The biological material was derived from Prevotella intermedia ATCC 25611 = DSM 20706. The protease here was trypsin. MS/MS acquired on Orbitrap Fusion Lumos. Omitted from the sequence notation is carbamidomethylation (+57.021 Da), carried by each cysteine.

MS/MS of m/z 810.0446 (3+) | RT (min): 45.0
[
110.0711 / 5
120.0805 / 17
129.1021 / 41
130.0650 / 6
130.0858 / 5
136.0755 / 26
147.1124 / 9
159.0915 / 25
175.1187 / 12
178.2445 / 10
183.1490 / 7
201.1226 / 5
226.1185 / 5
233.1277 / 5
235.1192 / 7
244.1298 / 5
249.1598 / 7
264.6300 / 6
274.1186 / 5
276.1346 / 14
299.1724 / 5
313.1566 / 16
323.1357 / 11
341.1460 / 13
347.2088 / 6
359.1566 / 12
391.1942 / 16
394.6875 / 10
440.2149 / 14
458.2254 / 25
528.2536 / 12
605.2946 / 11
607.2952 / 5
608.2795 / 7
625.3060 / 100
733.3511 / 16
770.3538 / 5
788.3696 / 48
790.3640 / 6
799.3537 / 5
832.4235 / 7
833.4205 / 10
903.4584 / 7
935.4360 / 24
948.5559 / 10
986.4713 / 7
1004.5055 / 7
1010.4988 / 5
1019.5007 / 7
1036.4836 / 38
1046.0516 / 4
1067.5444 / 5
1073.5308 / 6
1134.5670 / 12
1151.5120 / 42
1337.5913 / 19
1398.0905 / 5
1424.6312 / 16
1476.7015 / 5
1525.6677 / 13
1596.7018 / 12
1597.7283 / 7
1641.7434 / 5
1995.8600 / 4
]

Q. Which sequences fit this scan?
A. DN[Deamidated]KVFGAVATSWDTFYPHSER
Match probability: 98%

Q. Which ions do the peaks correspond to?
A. 625.3060 (y5), 788.3696 (y6), 1151.5120 (y9), 1036.4836 (y8), 136.0755 (immonium Y), 159.0915 (immonium W), 458.2254 (b4), 935.4360 (y7), 1337.5913 (y10), 120.0805 (immonium F), 733.3511 (b7), 391.1942 (y3), 313.1566 (y5++), 1424.6312 (y11), 276.1346 (internal FGA), 440.2149 (b4-H2O), 341.1460 (b3-H2O), 1525.6677 (y12), 1596.7018 (y13), 359.1566 (b3), 528.2536 (y4), 175.1187 (y1), 605.2946 (b5), 394.6875 (y6++), 903.4584 (b9), 832.4235 (b8), 608.2795 (y5-NH3), 1004.5055 (b10), 235.1192 (internal PH), 264.6300 (y4++), 1073.5308 (b11-H2O), 274.1186 (internal SW), 607.2952 (y5-H2O), 110.0711 (immonium H), 244.1298 (internal N[Deamidated]K), 299.1724 (internal GAVA), 770.3538 (y6-H2O)

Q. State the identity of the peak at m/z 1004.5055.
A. m/z 1004.5055: b10, the first 10 residues (DNKVFGAVAT), charge 1+.

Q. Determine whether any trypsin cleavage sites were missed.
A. 1 (after K3).